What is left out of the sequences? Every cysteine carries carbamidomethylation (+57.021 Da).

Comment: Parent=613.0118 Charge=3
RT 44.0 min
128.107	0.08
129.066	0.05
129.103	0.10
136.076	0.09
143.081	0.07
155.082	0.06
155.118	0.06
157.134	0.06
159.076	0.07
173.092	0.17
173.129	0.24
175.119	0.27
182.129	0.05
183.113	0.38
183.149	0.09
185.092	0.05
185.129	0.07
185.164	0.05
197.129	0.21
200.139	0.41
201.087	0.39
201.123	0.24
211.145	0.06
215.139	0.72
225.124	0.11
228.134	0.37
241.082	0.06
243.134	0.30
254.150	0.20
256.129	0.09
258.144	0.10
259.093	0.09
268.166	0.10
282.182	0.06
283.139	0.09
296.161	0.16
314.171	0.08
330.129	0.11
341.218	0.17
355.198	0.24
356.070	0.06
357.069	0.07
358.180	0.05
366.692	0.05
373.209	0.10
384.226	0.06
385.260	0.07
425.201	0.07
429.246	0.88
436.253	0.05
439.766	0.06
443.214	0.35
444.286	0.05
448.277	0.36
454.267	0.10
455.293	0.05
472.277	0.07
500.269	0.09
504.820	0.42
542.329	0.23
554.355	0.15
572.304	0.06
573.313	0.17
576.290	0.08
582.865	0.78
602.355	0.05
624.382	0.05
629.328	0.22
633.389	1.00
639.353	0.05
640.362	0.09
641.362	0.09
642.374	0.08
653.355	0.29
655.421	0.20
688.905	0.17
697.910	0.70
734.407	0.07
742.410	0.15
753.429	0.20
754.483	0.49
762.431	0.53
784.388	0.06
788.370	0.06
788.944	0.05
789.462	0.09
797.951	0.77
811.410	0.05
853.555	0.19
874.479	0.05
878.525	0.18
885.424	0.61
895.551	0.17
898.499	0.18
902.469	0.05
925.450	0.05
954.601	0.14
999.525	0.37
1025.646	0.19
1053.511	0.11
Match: ELAEETGVLPSAVRPLR
Confidence in the match: confident
Molecular formula: C80H137N23O26 | Calculated mass: 1836.0105 Da | Precursor error: +1.7 ppm | Explained intensity: 50% | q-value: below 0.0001 | Protein: Nudix hydrolase domain-containing protein (FRAAL4822, Q0RGC5) | Residues whose order the peaks leave open: E1-L2, P10-R14, P15-L16
Peak annotations: 157.134 (internal LA-CO); 159.076 (internal TG); 173.092 (internal AE-CO); 175.119 (y1+); 183.149 (internal LP-CO); 185.092 (internal PS); 185.129 (internal LA); 201.087 (internal AE); 211.145 (internal LP); 215.139 (a2+); 225.124 (b2-H2O+); 241.082 (internal EE-H2O); 243.134 (b2+); 256.129 (internal PSA); 258.144 (internal TGV); 259.093 (internal EE); 296.161 (b3-H2O+); 314.171 (b3+); 330.129 (internal AEE); 355.198 (internal PSAV); 385.260 (y3+); 425.201 (b4-H2O+); 439.766 (y8-NH3++); 443.214 (b4+); 448.277 (y8++); 504.820 (y9++); 554.355 (y10++); 582.865 (y11++); 624.382 (y12-H2O++); 633.389 (y12++); 688.905 (y13-H2O++); 697.910 (y13++); 753.429 (y14-H2O++); 762.431 (y14++); 788.944 (y15-H2O++); 797.951 (y15++); 878.525 (y8-NH3+); 895.551 (y8+)

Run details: organism=Frankia alni ACN14a. Experimental condition: strain: ACN14a. Digestion enzyme: trypsin. The instrument used was Q Exactive.